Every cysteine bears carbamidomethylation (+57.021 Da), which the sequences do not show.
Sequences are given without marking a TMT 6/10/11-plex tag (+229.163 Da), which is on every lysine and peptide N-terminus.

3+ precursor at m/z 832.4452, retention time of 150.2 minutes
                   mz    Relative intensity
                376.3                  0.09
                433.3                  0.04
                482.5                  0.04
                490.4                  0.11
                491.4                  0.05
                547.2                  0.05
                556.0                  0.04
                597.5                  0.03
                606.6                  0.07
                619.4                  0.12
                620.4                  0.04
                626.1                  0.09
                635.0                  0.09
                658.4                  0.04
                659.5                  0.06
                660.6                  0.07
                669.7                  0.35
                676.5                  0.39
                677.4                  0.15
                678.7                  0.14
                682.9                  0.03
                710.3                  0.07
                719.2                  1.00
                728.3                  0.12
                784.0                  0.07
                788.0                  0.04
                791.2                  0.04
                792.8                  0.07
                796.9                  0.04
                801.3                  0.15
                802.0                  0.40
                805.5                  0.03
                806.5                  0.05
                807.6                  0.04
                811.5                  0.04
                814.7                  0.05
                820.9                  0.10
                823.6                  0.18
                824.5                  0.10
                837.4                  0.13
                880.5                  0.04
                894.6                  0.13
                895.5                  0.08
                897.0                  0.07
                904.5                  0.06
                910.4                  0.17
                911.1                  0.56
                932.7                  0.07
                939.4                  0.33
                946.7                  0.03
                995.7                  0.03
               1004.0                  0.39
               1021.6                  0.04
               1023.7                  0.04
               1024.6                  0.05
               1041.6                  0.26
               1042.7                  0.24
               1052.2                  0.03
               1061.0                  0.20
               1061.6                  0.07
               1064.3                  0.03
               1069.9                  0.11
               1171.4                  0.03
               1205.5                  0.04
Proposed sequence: N[Deamidated]HTLALTETGSVFAFGENK 0.95
Modifications: deamidation on N1; Chemical formula: C106[13C]8H177N25[15N]2O35; Calculated mass: 2494.3109 Da; Mass error: +1.1 ppm; Bond coverage: 11 of 18; From protein: Protein RCC2 (RCC2, Q9P258); Location: 212-230; Species: Homo sapiens; Stretches of unproven order: N1-L6, T7-E8, S11-V12
Labelled peaks:
ion	m/z
y1	376.3
y2	490.4
y3	619.4
y4	676.5
y5	823.6
y6	894.6
y7	1041.6
b6	880.5
b8^2+	556.0
b9^2+	606.6
b10^2+	635.0
b12^2+	728.3
b13^2+	801.3
b14^2+	837.4
b15^2+	910.4
b16^2+	939.4
b17^2+	1004.0
b18^2+	1061.0
y4-18	658.4
y5-18	805.5
y5-17	806.5
y7-18	1023.7
y7-17	1024.6
b10-18^2+	626.1
b12-18^2+	719.2
y3 isotope	620.4
y4 isotope	677.4
y5 isotope	824.5
y6 isotope	895.5

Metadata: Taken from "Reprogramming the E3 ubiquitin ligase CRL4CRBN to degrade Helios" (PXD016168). The sample material stems from Homo sapiens. Sample details: run type: fraction series; strain: Jurkat; material: cells; health: T-cell acute lymphoblastic leukemia cell line; time: 4 hours; tmt channels: vehicle (DMSO) x3, ALV1 1 µM, ALV2 1 µM; fraction: 23. Digestion protease: trypsin. Instrument: Orbitrap Fusion Lumos; fragmentation: CID. Fragment tolerance: 0.5 m/z.